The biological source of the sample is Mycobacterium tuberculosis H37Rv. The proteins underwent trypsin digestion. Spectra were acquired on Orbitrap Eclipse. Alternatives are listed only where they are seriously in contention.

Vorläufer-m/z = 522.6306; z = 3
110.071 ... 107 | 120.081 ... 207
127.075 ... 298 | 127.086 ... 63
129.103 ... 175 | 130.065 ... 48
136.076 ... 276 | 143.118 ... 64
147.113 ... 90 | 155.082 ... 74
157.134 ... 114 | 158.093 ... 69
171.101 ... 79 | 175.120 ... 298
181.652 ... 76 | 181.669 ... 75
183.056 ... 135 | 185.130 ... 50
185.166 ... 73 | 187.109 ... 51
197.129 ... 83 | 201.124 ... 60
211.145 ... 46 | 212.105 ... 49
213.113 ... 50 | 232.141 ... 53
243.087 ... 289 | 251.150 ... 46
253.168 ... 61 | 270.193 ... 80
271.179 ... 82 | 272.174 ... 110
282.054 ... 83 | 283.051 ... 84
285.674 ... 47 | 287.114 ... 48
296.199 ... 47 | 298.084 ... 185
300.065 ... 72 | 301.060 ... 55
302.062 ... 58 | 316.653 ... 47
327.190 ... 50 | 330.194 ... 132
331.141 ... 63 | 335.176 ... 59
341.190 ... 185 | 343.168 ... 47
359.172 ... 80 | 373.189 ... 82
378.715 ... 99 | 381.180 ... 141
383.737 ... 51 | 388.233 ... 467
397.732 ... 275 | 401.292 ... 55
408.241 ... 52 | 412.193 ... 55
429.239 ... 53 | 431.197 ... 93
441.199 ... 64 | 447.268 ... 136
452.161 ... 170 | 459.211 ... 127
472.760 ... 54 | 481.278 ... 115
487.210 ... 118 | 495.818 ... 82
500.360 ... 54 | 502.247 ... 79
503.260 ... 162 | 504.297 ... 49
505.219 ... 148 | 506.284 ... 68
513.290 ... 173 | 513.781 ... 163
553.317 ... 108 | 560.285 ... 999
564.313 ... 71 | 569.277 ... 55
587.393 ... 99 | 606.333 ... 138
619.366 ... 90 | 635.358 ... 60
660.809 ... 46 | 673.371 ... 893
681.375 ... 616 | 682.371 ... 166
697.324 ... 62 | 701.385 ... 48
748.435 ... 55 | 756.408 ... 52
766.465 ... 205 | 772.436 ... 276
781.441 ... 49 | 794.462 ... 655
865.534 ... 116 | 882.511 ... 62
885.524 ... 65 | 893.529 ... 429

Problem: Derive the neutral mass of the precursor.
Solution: 1564.870 Da = 3 × (m/z − 1.00728).

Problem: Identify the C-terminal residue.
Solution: Arginine (R)

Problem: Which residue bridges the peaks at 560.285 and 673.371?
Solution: The two peaks differ by 113.086; this matches leucine or isoleucine (L/I), residue mass 113.084.

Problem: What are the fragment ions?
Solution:
* 127.086 = b2-NH3^2
* 155.082 = PG internal
* 158.093 = y1-NH3
* 175.120 = y1
* 232.141 = y2
* 253.168 = b2-NH3
* 270.193 = b2
* 341.190 = b6^2
* 388.233 = y4
* 397.732 = b7^2
* 447.268 = b8^2
* 503.260 = y5
* 553.317 = b5
* 560.285 = y6
* 673.371 = y7
* 681.375 = b6
* 766.465 = a7
* 772.436 = y8
* 794.462 = b7
* 865.534 = a8
* 885.524 = y9
* 893.529 = b8

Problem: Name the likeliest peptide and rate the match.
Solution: IRPGEQLVLGDGVGR
Chance of being right: 99%

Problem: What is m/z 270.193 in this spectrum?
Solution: Identity of m/z 270.193: b2 - the first 2 residues (IR), charge 1+.

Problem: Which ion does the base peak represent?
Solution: Ion: y6. m/z: 560.285. Corresponds to the last 6 residues (GDGVGR), charge 1+.

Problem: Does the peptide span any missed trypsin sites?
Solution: Count: 0.